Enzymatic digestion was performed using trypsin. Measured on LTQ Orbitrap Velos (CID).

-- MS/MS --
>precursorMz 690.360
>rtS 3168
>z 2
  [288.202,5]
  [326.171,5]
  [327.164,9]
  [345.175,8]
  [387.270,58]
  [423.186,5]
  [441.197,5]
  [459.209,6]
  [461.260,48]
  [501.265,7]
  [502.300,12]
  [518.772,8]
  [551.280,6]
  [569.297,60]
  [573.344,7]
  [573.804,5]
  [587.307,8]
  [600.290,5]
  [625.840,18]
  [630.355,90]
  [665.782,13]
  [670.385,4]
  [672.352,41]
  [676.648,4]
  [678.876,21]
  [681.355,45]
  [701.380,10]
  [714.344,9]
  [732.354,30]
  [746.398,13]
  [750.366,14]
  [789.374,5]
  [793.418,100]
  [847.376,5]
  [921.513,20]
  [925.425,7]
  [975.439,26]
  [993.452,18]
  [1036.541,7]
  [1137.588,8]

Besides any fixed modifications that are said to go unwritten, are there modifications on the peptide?
None.

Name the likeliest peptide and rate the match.
EITDKYGADVLR
Reliability: 99%

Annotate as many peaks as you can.
y2+ = 288.202 | y3+ = 387.270 | y4+ = 502.300 | y6+ = 630.355 | y7+ = 793.418 | y8+ = 921.513 | y8++ = 461.260 | y9+ = 1036.541 | y9++ = 518.772 | y10+ = 1137.588 | y10++ = 569.297 | y11++ = 625.840 | b4+ = 459.209 | b5+ = 587.307 | b6+ = 750.366 | b9+ = 993.452 | b3-H2O+ = 326.171 | b4-H2O+ = 441.197 | b6-H2O+ = 732.354 | b7-H2O+ = 789.374 | b9-H2O+ = 975.439 | parent-H2O++ = 681.355 | int(TDK-H2O) = 327.164 | int(TDK) = 345.175

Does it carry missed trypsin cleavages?
1, located after K5.